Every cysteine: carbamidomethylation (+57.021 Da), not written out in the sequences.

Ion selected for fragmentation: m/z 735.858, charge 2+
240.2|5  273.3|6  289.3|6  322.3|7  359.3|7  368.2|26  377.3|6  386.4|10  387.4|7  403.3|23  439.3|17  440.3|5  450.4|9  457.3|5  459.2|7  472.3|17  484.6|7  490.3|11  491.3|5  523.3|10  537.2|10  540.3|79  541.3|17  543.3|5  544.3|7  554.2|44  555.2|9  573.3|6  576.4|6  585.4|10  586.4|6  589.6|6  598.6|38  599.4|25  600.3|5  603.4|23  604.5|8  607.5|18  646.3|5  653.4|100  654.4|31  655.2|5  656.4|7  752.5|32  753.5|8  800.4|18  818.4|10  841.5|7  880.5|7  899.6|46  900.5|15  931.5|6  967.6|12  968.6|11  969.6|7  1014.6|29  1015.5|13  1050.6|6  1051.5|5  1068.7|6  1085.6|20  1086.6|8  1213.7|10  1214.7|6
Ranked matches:
* EQQADFVLHNNR: 99%
Molecular formula: C62H95N21O21 | Monoisotopic mass: 1469.7011 Da | Explained intensity: 71% | Bonds covered: 9 of 11 | Organism: Bdellovibrio bacteriovorus
Matched peaks: y2 at 289.3; y3 at 403.3; y4 at 540.3; y5 at 653.4; y6 at 752.5; y7 at 899.6; y7 2+ at 450.4; y8 at 1014.6; y9 at 1085.6; y9 2+ at 543.3; y10 at 1213.7; y10 2+ at 607.5; b3 at 386.4; b4 at 457.3; b7 at 818.4; b8 at 931.5; y4-NH3 at 523.3; y10-H2O 2+ at 598.6; b2-H2O at 240.2; b3-H2O at 368.2; b4-H2O at 439.3; b5-H2O at 554.2; b7-H2O at 800.4; b9-H2O at 1050.6; a5 at 544.3; y4 M+1 at 541.3; y5 M+1 at 654.4; y6 M+1 at 753.5; y7 M+1 at 900.5; y8 M+1 at 1015.5; y9 M+1 at 1086.6; y10 M+1 at 1214.7

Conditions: Experimental condition: organism: Bdellovibrio bacteriovorus; material: cells; extract: sucrose gradient top fraction (soluble cytosolic proteins); method: LTQ Orbitrap Velos, CID, 120 min stepped gradient. The proteins underwent trypsin digestion. Tandem mass spectra were obtained by CID. Low-resolution MS/MS; allow 0.5 m/z on fragment masses.